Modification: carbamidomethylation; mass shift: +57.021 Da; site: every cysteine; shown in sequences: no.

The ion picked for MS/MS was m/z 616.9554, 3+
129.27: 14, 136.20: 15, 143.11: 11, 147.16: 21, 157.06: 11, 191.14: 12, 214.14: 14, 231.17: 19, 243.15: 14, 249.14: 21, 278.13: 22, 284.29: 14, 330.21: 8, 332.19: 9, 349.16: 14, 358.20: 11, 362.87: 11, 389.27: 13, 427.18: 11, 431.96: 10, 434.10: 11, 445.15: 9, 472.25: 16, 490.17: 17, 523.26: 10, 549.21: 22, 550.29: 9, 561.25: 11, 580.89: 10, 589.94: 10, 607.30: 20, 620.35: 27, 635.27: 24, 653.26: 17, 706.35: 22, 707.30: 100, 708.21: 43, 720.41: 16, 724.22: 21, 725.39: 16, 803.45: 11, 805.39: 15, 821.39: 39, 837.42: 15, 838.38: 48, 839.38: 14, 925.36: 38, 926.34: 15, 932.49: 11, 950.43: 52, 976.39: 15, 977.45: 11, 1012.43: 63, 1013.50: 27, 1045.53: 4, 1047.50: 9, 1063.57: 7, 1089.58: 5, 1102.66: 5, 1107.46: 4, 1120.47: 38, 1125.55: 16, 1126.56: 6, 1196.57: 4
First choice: EFVNYALSSMSACIEK
Confidence in the match: 0.99
Other contenders: nothing close
Theoretical neutral mass: 1847.8434 Da
Precursor error: +0.5 ppm
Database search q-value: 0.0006
Source protein: Apolipoprotein Bb, tandem duplicate 1 isoform X1 (apobb.1, A0A8M2B7H0)
Protein positions: 2309-2324
Taxon: Danio rerio
Neutral mass: 1847.844 Da
Order not fixed by the main ion series: E1-N4, I14-E15
Peaks accounted for:
707.30	y6
1012.43	y9
838.38	y7
708.21	y6 13C
925.36	y8
620.35	y5
1013.50	y9 13C
635.27	b5-H2O
706.35	b6-H2O
549.21	y4
147.16	y1
724.22	b6
249.14	a2
490.17	b4
653.26	b5
472.25	b4-H2O
1125.55	y10
926.34	y8 13C
837.42	b7
839.38	y7 13C
389.27	y3
358.20	b3-H2O
589.94	y11-H2O²⁺
550.29	y4 13C
1126.56	y10 13C
1196.57	y11
1107.46	y10-H2O

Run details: The sample comes from Danio rerio. Conditions of this sample: material: extracellular vesicles. Protease for the digest: trypsin. The spectra come from LTQ Orbitrap, and fragmentation was by HCD. Fragment masses are of low resolution, good to about 0.5 m/z.